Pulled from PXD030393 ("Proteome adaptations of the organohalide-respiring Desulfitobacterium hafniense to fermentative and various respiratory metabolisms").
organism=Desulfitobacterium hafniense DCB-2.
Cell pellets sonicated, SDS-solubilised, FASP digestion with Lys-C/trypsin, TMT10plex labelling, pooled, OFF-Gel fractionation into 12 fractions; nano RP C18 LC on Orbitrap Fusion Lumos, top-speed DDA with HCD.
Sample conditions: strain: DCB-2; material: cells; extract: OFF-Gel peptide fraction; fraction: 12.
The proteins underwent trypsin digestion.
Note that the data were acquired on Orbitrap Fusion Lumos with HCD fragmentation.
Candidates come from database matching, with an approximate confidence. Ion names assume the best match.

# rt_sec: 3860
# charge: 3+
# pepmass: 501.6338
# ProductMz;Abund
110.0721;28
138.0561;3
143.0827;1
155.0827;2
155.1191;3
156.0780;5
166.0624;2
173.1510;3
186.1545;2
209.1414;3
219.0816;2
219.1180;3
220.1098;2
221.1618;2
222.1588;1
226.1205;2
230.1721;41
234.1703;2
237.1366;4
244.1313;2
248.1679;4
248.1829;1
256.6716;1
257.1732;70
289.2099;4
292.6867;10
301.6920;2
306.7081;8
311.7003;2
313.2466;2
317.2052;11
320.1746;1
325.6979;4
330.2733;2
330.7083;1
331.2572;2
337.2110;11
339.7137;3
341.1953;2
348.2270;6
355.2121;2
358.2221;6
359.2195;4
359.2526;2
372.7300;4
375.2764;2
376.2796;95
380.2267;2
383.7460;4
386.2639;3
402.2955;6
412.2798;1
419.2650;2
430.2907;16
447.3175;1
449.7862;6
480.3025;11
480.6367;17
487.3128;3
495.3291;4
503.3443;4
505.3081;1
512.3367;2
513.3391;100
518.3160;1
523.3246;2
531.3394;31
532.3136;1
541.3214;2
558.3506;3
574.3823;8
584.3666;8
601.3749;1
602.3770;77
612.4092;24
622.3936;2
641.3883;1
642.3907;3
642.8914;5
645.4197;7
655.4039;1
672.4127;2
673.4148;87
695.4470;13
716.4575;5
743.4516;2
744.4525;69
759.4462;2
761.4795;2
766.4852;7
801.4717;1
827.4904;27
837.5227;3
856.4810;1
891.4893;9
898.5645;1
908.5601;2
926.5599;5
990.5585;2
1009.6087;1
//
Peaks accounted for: y_1 +K[TMT6plex] (376.2796), y_2 +H (513.3391), y_2²⁺ (257.1732), y_3 +V (612.4092), y_3²⁺ (306.7081), y_4 +M[Oxidation] (759.4462), y_4²⁺ (380.2267), b_1 +[TMT6plex]-S (317.2052), b_2 +I (430.2907), b_3 +T (531.3394), b_4 +A (602.3770), b_5 +A (673.4148), b_6 +A (744.4525), b_7 +M[Oxidation] (891.4893), b_8 +V (990.5585), y_1-NH3 (359.2526), y_2-H2O (495.3291), y_4-CH4SO (695.4470), y_4-CH4SO²⁺ (348.2270), y_5-CH4SO (766.4852), y_6-CH4SO (837.5227), y_7-CH4SO (908.5601), y_8-CH4SO (1009.6087), b_2-H2O (412.2798), b_4-H2O (584.3666), b_5-H2O (655.4039), b_7-CH4SO (827.4904), b_8-CH4SO (926.5599), a_1 (289.2099), a_2 (402.2955), a_3 (503.3443), a_4 (574.3823), a_5 (645.4197), a_6 (716.4575), precursor-CH4SO³⁺ (480.3025), internal AA (143.0827), internal VH-CO (209.1414), internal AM[Oxidation] (219.0816), internal TAA-H2O (226.1205), internal VH (237.1366), internal TAA (244.1313), imm. H (110.0721), whole tag (230.1721), precursor-CH4SO³⁺ isotope (480.6367)
Best hit: [TMT6plex]-SITAAAM[Oxidation]VHK[TMT6plex], high
Chemical formula: C60[13C]8H117N15[15N]2O18S; Bonds covered: 9 of 9; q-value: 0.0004; Species: Desulfitobacterium hafniense; Measured neutral mass: 1501.880 Da